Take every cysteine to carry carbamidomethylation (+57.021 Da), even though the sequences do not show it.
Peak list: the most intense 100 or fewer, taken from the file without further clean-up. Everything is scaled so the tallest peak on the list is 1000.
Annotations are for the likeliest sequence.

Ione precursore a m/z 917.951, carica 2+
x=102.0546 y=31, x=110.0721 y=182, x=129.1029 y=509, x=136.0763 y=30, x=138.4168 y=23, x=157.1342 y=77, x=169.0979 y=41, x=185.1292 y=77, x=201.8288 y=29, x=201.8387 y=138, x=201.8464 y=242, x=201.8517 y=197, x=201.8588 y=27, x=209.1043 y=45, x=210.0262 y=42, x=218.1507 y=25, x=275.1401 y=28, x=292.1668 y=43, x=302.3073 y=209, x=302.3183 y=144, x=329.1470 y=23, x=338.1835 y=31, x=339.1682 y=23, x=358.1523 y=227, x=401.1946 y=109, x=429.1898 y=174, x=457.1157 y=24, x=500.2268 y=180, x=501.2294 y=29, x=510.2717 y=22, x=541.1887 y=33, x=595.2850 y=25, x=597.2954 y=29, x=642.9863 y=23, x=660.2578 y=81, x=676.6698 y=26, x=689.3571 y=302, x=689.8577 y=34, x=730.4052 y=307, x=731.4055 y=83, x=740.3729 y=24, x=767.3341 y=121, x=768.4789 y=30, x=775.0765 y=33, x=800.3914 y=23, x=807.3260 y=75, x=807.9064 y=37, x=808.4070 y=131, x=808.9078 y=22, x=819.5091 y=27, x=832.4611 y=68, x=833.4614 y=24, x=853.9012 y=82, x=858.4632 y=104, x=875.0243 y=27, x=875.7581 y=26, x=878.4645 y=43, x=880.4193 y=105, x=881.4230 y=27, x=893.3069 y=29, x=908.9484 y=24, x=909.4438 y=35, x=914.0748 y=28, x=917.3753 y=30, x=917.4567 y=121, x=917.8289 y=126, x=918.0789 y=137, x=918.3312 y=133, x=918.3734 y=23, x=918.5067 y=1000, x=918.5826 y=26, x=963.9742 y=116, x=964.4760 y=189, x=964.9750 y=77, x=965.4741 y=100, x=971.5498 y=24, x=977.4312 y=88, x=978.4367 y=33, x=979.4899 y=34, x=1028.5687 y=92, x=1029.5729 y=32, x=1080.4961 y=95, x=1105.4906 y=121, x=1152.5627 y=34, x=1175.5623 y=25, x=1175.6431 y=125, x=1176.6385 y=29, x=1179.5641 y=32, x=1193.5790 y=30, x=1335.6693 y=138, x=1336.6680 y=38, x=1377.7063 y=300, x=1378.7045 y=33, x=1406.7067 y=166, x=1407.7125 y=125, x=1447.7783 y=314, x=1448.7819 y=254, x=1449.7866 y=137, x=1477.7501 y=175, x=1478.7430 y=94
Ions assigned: 110.0721 H immonium | 129.1029 y1-H2O | 136.0763 Y immonium | 358.1523 b3 | 401.1946 a4 | 429.1898 b4 | 500.2268 b5 | 501.2294 b5 isotope | 660.2578 b6 | 730.4052 y6 | 731.4055 y6 isotope | 807.3260 b7 | 807.9064 y14^2 | 858.4632 y7 | 908.9484 parent-H2O^2 | 909.4438 parent-NH3^2 | 971.5498 y8 | 977.4312 b9 | 978.4367 b9 isotope | 1028.5687 y9 | 1029.5729 y9 isotope | 1105.4906 b10 | 1175.6431 y10 | 1176.6385 y10 isotope | 1335.6693 y11 | 1336.6680 y11 isotope | 1406.7067 y12 | 1407.7125 y12 isotope | 1477.7501 y13 | 1478.7430 y13 isotope
Assignment: YGHAACFGLQPGCLRK
Certainty: almost certain, 99%
PTMs: only the fixed ones
Molecular formula: C80H123N25O21S2
Calculated mass: 1833.8767 Da
Cleavages seen: 9 of 15
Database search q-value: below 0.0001
Source protein: Thimet oligopeptidase (THOP1, Q1JPJ8)
Measured neutral mass: 1833.887 Da
Residues the ladder does not order: Y1-G2, P11-K16

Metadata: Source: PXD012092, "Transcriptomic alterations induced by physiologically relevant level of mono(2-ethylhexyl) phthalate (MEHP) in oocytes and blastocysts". The specimen is from Bos taurus. Experimental condition: material: in vitro matured oocytes (pool of 200). Digestion protease: trypsin. The peptides were measured on Q Exactive.